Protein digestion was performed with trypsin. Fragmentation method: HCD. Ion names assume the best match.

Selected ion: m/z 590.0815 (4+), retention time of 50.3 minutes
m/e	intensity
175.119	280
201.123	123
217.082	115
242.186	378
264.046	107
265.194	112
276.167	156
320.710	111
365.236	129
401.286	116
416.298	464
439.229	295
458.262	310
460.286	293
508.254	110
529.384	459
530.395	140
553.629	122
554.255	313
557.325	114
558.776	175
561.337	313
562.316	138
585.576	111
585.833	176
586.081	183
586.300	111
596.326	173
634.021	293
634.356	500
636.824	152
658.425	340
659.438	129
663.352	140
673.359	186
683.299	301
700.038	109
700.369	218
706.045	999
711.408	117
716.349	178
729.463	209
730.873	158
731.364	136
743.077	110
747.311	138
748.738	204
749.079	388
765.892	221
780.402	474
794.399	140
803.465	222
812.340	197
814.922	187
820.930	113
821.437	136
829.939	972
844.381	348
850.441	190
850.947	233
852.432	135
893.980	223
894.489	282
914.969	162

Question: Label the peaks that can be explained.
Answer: [(416.298, "y3 +IRK"), (529.384, "y4 +I"), (265.194, "y4++"), (658.425, "y5 +E"), (729.463, "y6 +A"), (365.236, "y6++"), (673.359, "y11++"), (730.873, "y12++ +D"), (780.402, "y13++ +V"), (829.939, "y14++ +V"), (553.629, "y14+++"), (893.980, "y15++ +K"), (596.326, "y15+++"), (634.021, "y16+++ +I"), (706.045, "y18+++ +TD"), (748.738, "y19+++ +K"), (242.186, "b2 +LK"), (458.262, "b4 +TD"), (814.922, "b14++"), (850.441, "b15++ +A"), (914.969, "b16++ +E"), (320.710, "y5-H2O++"), (586.300, "y10-H2O++"), (820.930, "y14-H2O++"), (821.437, "y14-NH3++"), (585.576, "precursor-H2O++++"), (585.833, "precursor-NH3++++"), (217.082, "internal TD"), (586.081, "precursor-NH3++++ 13C"), (634.356, "y16+++ 13C"), (850.947, "b15++ 13C"), (894.489, "y15++ 13C")]

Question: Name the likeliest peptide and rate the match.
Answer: {"LKTDIKVVDRDSEEAEIIRK": "99%"}